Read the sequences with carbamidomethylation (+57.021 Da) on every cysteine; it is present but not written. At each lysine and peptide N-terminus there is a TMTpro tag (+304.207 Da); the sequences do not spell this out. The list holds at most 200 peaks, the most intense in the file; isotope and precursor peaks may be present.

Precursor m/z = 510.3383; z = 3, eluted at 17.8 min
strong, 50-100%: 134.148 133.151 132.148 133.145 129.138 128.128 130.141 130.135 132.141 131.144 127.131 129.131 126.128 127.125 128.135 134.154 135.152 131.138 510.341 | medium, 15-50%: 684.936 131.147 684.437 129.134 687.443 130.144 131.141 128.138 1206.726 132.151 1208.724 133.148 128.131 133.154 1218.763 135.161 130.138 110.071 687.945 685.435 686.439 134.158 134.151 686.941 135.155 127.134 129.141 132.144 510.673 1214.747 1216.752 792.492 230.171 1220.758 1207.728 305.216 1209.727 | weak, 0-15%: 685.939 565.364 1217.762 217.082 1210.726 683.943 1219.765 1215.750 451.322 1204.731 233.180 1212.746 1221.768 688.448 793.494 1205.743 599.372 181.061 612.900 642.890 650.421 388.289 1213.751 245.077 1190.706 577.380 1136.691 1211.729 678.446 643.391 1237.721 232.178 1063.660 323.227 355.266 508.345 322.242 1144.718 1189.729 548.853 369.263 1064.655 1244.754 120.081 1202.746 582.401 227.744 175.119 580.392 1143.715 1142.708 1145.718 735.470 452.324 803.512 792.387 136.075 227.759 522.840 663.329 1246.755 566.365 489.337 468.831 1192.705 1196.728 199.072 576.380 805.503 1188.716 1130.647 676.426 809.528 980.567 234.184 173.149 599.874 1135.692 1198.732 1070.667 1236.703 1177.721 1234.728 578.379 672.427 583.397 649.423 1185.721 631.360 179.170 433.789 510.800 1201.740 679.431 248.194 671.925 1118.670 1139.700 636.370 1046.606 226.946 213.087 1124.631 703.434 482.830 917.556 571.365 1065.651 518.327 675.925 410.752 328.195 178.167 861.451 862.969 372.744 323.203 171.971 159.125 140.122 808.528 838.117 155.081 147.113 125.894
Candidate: KGGLGGK [90%]
Chemical formula: C50[13C]21H124N12[15N]6O17; Intensity explained: 71%; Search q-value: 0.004; Species: Homo sapiens; Measured neutral mass: 1527.993 Da; Residues the ladder does not order: none
Marked peaks: tag reporter = 126.128; tag reporter = 127.125; tag reporter = 127.131; tag reporter = 127.134; tag reporter = 128.128; tag reporter = 128.131; tag reporter = 128.135; tag reporter = 128.138; tag reporter = 129.131; tag reporter = 129.134; tag reporter = 129.138; tag reporter = 129.141; tag reporter = 130.135; tag reporter = 130.138; tag reporter = 130.141; tag reporter = 130.144; tag reporter = 131.138; tag reporter = 131.141; tag reporter = 131.144; tag reporter = 131.147; tag reporter = 132.141; tag reporter = 132.144; tag reporter = 132.148; tag reporter = 132.151; tag reporter = 133.145; tag reporter = 133.148; tag reporter = 133.151; tag reporter = 133.154; tag reporter = 134.148; tag reporter = 134.151; tag reporter = 134.154; tag reporter = 134.158; tag reporter = 135.152; tag reporter = 135.155; tag reporter = 135.161; tag ion = 305.216; b1++ = 369.263; y1+ = 451.322; y1+ M+1 = 452.324; b4++ = 482.830; y2+ = 508.345; parent+++ = 510.341; parent+++ M+1 = 510.673; y3+ = 565.364; y3+ M+1 = 566.365; y4+ = 678.446; y5+ = 735.470; y6+ = 792.492; y6+ M+1 = 793.494

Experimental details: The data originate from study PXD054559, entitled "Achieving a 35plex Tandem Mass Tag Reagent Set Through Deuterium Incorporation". Organism(s): Homo sapiens. Sample conditions: material: cells. The digestion used trypsin. The spectra were recorded with HCD fragmentation.